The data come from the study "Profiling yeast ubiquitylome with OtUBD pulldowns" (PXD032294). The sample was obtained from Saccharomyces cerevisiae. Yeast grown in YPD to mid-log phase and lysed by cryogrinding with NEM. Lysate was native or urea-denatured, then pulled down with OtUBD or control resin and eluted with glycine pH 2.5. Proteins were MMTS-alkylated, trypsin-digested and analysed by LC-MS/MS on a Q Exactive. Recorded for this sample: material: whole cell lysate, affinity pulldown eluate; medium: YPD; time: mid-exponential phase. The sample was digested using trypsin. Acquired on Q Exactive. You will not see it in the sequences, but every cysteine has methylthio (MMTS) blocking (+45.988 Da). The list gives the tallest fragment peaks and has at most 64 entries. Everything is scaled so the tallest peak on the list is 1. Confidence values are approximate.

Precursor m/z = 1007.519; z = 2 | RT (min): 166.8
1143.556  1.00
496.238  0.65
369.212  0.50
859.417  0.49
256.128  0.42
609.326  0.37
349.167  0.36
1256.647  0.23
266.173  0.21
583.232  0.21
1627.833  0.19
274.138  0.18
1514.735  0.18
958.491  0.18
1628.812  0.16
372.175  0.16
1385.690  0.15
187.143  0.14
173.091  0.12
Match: TATILEELGQVSYIFSDK
Estimated confidence: 0.99
Theoretical neutral mass: 2013.0306 Da; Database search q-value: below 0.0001; Observed mass: 2013.023 Da
Matched peaks: [(173.091, "b2"), (256.128, "b3-H2O"), (274.138, "b3"), (349.167, "y3"), (369.212, "b4-H2O"), (372.175, "LEE internal"), (496.238, "y4"), (609.326, "y5"), (859.417, "y7"), (958.491, "y8"), (1143.556, "y10"), (1256.647, "y11"), (1385.690, "y12"), (1514.735, "y13"), (1627.833, "y14")]